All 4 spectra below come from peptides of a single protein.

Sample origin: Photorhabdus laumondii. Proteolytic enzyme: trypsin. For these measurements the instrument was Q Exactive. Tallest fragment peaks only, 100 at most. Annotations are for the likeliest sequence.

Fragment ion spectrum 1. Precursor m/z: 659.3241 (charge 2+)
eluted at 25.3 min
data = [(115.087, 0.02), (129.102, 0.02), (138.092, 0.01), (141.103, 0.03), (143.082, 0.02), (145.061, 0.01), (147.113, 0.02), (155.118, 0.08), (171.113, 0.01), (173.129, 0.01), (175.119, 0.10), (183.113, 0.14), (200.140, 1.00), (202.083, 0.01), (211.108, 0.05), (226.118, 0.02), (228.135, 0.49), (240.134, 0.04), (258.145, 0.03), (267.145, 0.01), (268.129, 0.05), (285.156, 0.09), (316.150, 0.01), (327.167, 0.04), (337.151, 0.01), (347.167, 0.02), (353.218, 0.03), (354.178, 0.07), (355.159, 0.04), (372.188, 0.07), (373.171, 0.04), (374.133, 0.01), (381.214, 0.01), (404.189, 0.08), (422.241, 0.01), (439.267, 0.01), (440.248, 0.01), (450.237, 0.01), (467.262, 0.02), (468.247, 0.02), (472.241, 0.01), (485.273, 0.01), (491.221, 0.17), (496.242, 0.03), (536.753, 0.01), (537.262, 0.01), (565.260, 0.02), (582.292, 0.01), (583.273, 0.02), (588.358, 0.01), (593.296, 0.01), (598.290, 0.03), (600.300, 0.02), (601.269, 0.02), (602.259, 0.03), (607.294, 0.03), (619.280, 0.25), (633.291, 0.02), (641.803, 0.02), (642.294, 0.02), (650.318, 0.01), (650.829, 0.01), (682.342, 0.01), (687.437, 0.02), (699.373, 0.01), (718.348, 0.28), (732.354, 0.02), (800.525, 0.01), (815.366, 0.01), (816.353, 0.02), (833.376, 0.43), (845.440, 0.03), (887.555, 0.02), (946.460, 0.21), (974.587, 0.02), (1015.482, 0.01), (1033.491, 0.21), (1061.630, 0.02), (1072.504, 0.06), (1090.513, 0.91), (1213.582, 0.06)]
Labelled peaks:
m/z 175.12: y1
m/z 347.17: y3
m/z 404.19: y4
m/z 491.22: y5
m/z 619.28: y6
m/z 718.35: y7
m/z 833.38: y8
m/z 946.46: y9
m/z 1033.49: y10
m/z 1090.51: y11
m/z 228.14: b2
m/z 285.16: b3
m/z 372.19: b4
m/z 485.27: b5
m/z 600.30: b6
m/z 699.37: b7
m/z 601.27: y6-H2O
m/z 602.26: y6-NH3
m/z 815.37: y8-H2O
m/z 816.35: y8-NH3
m/z 1015.48: y10-H2O
m/z 1072.50: y11-H2O
m/z 536.75: y11-H2O++
m/z 593.30: y12-H2O++
m/z 211.11: b2-NH3
m/z 267.15: b3-H2O
m/z 268.13: b3-NH3
m/z 354.18: b4-H2O
m/z 355.16: b4-NH3
m/z 467.26: b5-H2O
m/z 468.25: b5-NH3
m/z 582.29: b6-H2O
m/z 583.27: b6-NH3
m/z 682.34: b7-NH3
m/z 200.14: a2
m/z 650.32: parent-H2O++
m/z 145.06: int. GS
m/z 171.11: int. LG
m/z 202.08: int. SGG
m/z 240.13: int. LGS-H2O
m/z 258.15: int. LGS
m/z 316.15: int. SLD
m/z 373.17: int. GSLD
m/z 537.26: y11-H2O++ isotope
m/z 650.83: parent-H2O++ isotope
Candidate: NLGSLDVQSGGDR
Confidence in the match: almost certain, 99%

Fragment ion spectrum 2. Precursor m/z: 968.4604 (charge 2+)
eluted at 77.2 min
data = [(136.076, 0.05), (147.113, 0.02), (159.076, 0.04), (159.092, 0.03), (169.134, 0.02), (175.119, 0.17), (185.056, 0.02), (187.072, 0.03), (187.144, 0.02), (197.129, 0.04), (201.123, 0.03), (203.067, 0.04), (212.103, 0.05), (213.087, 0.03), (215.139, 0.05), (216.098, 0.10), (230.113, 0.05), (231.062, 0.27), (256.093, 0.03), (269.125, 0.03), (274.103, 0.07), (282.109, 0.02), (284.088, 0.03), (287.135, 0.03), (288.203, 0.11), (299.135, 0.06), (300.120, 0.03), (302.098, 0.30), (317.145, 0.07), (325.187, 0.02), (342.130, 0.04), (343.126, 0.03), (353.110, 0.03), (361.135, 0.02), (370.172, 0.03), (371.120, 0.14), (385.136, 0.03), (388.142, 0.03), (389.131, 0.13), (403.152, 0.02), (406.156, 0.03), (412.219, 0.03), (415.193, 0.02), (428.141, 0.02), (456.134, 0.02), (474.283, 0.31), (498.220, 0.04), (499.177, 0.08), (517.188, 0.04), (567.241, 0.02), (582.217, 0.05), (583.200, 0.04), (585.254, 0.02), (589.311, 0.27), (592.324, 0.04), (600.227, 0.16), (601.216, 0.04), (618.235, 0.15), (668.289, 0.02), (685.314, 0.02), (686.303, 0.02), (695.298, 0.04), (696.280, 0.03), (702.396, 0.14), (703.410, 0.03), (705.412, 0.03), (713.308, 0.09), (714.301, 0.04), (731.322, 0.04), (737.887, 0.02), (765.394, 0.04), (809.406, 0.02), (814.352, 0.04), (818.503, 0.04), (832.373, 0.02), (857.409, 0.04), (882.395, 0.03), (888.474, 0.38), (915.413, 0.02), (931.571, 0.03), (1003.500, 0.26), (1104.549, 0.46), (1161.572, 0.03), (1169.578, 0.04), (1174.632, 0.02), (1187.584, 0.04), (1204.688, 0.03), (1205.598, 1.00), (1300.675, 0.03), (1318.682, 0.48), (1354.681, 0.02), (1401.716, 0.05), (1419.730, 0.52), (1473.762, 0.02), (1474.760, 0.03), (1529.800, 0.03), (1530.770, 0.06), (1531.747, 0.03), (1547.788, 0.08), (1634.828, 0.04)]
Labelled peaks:
m/z 175.12: y1
m/z 288.20: y2
m/z 474.28: y3
m/z 589.31: y4
m/z 702.40: y5
m/z 888.47: y6
m/z 1003.50: y7
m/z 1104.55: y8
m/z 1205.60: y9
m/z 1318.68: y10
m/z 1419.73: y11
m/z 1547.79: y12
m/z 1634.83: y13
m/z 231.06: b2
m/z 302.10: b3
m/z 389.13: b4
m/z 517.19: b5
m/z 618.24: b6
m/z 731.32: b7
m/z 832.37: b8
m/z 1187.58: y9-H2O
m/z 1300.68: y10-H2O
m/z 1401.72: y11-H2O
m/z 1530.77: y12-NH3
m/z 765.39: y12-H2O++
m/z 809.41: y13-NH3++
m/z 284.09: b3-H2O
m/z 371.12: b4-H2O
m/z 499.18: b5-H2O
m/z 600.23: b6-H2O
m/z 601.22: b6-NH3
m/z 713.31: b7-H2O
m/z 714.30: b7-NH3
m/z 814.35: b8-H2O
m/z 915.41: b9-H2O
m/z 203.07: a2
m/z 274.10: a3
m/z 361.14: a4
m/z 159.08: int. AS
m/z 187.07: int. DA
m/z 187.14: int. TL-CO
m/z 197.13: int. TL-H2O
m/z 212.10: int. QT-H2O
m/z 215.14: int. TL
m/z 216.10: int. SQ
m/z 230.11: int. QT
m/z 269.13: int. ASQ-H2O
m/z 287.14: int. ASQ
m/z 299.14: int. SQT-H2O
m/z 317.15: int. SQT
m/z 415.19: int. DWI
m/z 159.09: immonium W
m/z 703.41: y5 isotope
Candidate: DDASQTLTTDWIDWLR
Confidence in the match: almost certain, 99%

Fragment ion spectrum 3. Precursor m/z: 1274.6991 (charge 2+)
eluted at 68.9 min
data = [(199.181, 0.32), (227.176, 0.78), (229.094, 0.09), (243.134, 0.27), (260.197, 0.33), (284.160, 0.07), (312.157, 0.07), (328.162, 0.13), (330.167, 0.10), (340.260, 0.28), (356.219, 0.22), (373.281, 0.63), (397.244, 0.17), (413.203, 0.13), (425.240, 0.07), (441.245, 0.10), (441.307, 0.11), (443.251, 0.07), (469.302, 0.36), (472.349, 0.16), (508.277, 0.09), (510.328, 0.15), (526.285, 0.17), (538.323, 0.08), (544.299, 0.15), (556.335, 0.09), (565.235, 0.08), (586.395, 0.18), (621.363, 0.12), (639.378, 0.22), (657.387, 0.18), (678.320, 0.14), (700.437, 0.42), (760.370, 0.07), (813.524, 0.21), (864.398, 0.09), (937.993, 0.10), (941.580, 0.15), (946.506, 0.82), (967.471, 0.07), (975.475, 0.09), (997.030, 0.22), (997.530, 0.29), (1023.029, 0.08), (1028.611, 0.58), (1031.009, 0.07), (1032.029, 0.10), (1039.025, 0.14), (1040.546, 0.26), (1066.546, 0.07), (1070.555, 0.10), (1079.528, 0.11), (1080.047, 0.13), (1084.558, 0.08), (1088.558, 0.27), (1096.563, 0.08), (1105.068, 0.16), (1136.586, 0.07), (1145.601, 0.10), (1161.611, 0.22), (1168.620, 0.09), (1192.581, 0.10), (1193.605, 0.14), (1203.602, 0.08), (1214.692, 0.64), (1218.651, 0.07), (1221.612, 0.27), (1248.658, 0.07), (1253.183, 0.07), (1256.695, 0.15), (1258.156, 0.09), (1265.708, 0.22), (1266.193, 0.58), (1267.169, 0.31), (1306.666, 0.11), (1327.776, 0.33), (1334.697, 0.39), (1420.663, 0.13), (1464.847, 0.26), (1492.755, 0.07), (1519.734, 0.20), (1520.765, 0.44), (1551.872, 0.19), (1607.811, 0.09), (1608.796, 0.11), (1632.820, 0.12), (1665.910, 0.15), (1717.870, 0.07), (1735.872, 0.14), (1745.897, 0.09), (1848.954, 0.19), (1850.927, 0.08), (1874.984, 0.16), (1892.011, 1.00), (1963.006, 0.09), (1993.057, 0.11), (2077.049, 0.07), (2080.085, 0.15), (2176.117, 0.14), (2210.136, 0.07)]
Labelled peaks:
m/z 260.20: y2
m/z 373.28: y3
m/z 472.35: y4
m/z 586.40: y5
m/z 700.44: y6
m/z 813.52: y7
m/z 941.58: y8
m/z 1028.61: y9
m/z 1214.69: y10
m/z 1327.78: y11
m/z 1464.85: y12
m/z 1551.87: y13
m/z 1665.91: y14
m/z 1892.01: y16
m/z 946.51: y16++
m/z 1993.06: y17
m/z 997.03: y17++
m/z 2080.09: y18
m/z 1040.55: y18++
m/z 1105.07: y19++
m/z 1161.61: y20++
m/z 227.18: b2
m/z 340.26: b3
m/z 469.30: b4
m/z 556.34: b5
m/z 657.39: b6
m/z 997.53: b9
m/z 1084.56: b10
m/z 1221.61: b11
m/z 1334.70: b12
m/z 1520.77: b13
m/z 1607.81: b14
m/z 1735.87: b15
m/z 1848.95: b16
m/z 1963.01: b17
m/z 2077.05: b18
m/z 1039.03: b18++
m/z 2176.12: b19
m/z 1088.56: b19++
m/z 1874.98: y16-NH3
m/z 937.99: y16-NH3++
m/z 1032.03: y18-NH3++
m/z 1096.56: y19-NH3++
m/z 538.32: b5-H2O
m/z 639.38: b6-H2O
m/z 1066.55: b10-H2O
m/z 1203.60: b11-H2O
m/z 1717.87: b15-H2O
m/z 1080.05: b19-NH3++
m/z 1136.59: b20-NH3++
m/z 199.18: a2
m/z 441.31: a4
m/z 1193.61: a11
m/z 1266.19: parent-NH3++
m/z 229.09: int. NN
m/z 243.13: int. LE
m/z 312.16: int. LES-H2O
m/z 328.16: int. NNV
m/z 330.17: int. LES
m/z 356.22: int. LLE
m/z 441.25: int. INNV
m/z 443.25: int. LLES
m/z 565.24: int. PENSH
m/z 678.32: int. PENSHL
m/z 1608.80: b14 isotope
Candidate: LLLESTPENSHLWSQINNVLLK
Confidence in the match: almost certain, 99%

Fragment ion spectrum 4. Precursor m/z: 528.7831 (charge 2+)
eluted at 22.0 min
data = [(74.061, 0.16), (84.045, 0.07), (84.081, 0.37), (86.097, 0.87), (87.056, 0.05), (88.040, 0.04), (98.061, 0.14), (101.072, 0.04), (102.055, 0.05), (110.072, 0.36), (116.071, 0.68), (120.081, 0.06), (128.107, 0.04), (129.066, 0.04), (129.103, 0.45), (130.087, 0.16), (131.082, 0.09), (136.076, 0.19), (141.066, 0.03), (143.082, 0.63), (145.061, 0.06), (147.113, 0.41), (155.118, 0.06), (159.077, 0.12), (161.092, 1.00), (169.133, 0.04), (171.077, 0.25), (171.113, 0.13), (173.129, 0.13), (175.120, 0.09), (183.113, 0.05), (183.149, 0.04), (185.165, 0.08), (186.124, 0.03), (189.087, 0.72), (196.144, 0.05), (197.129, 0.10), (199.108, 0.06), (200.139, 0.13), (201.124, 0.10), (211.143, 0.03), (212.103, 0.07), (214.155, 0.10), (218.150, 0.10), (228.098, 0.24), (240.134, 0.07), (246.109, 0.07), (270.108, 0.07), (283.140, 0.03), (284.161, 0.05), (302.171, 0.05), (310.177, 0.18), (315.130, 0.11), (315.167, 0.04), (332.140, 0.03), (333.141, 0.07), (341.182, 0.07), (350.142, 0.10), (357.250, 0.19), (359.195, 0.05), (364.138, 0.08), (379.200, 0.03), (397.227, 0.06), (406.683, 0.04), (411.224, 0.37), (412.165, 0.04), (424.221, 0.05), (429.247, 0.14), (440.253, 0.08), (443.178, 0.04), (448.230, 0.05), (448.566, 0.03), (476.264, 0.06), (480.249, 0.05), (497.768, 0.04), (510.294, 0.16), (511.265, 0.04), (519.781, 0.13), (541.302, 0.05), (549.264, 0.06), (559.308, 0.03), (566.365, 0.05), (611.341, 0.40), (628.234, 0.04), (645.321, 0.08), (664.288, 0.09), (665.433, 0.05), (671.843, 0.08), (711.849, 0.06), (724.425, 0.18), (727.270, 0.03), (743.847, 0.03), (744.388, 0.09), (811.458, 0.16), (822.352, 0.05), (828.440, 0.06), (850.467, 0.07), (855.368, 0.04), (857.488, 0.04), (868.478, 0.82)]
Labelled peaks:
m/z 147.11: y1
m/z 310.18: y2
m/z 411.22: y3
m/z 510.29: y4
m/z 611.34: y5
m/z 724.43: y6
m/z 811.46: y7
m/z 868.48: y8
m/z 189.09: b2
m/z 246.11: b3
m/z 333.14: b4
m/z 129.10: y1-H2O
m/z 130.09: y1-NH3
m/z 397.23: y7-H2O++
m/z 850.47: y8-H2O
m/z 476.26: y9-H2O++
m/z 171.08: b2-H2O
m/z 228.10: b3-H2O
m/z 315.13: b4-H2O
m/z 161.09: a2
m/z 519.78: parent-H2O++
m/z 131.08: int. TG-CO
m/z 141.07: int. TG-H2O
m/z 145.06: int. GS
m/z 159.08: int. TG
m/z 173.13: int. SI-CO
m/z 183.11: int. SI-H2O
m/z 201.12: int. SI
m/z 284.16: int. SIT-H2O
m/z 302.17: int. SIT
m/z 359.20: int. TGSI
m/z 74.06: immonium T
m/z 84.08: immonium K-NH3
m/z 86.10: immonium L/I
m/z 136.08: immonium Y
Candidate: STGSITVTYK
Confidence in the match: almost certain, 99%

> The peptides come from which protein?
Outer membrane protein assembly factor BamC (bamC, A0A6L9JHH5).

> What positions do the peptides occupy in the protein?
LLLESTPENSHLWSQINNVLLK (106-127), DDASQTLTTDWIDWLR (136-151), NLGSLDVQSGGDR (225-237), STGSITVTYK (273-282).

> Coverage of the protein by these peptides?
17% of the protein: 61 of 349 residues.